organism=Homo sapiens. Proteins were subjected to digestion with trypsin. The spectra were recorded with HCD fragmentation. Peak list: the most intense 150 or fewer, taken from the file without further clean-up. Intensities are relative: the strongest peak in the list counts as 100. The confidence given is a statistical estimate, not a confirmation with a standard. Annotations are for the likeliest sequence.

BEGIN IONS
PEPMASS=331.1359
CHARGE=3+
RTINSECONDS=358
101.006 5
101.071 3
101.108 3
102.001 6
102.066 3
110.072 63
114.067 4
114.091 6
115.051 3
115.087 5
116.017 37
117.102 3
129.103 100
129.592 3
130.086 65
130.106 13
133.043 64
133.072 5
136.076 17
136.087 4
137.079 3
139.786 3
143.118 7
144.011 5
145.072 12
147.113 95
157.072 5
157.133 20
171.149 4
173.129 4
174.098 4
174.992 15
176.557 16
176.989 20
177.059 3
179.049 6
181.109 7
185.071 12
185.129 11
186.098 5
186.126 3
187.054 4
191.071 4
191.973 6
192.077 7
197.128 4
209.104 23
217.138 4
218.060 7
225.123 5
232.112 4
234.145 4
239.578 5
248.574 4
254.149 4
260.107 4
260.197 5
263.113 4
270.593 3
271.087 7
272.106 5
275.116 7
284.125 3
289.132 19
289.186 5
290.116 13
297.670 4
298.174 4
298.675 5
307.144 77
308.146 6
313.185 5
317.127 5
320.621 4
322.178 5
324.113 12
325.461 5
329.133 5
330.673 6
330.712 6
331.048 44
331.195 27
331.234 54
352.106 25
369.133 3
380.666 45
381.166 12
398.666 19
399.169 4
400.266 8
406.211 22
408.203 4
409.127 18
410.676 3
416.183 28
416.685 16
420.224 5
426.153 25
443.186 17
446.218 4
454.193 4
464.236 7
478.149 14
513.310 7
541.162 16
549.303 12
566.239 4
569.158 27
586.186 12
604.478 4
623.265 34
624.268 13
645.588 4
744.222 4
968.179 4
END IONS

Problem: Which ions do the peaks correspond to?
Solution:
ion	m/z
y(1)	147.113
y(2)	307.144
y(3)	406.211
y(4)	566.239
y(5)	623.265
y(6)++	380.666
y(7)++	416.183
b(3)	369.133
b(3)++	185.071
b(4)	426.153
b(5)	586.186
y(1)-H2O	129.103
y(1)-NH3	130.086
y(2)-H2O	289.132
y(2)-NH3	290.116
a(1)	133.043
precursor-NH3+++	325.461
AH-CO internal	181.109
AH internal	209.104
GC[Carbamidomethyl] internal	218.060
C[Carbamidomethyl]V-CO internal	232.112
C[Carbamidomethyl]V internal	260.107
GC[Carbamidomethyl]V internal	317.127
Imm-K	101.108
Imm-H	110.072
y(1)-H2O isotope	130.106
y(2) isotope	308.146
y(6)++ isotope	381.166
y(7)++ isotope	416.685
y(5) isotope	624.268

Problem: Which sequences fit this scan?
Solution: C[Carbamidomethyl]AHGC[Carbamidomethyl]VC[Carbamidomethyl]K
Confidence: 0.99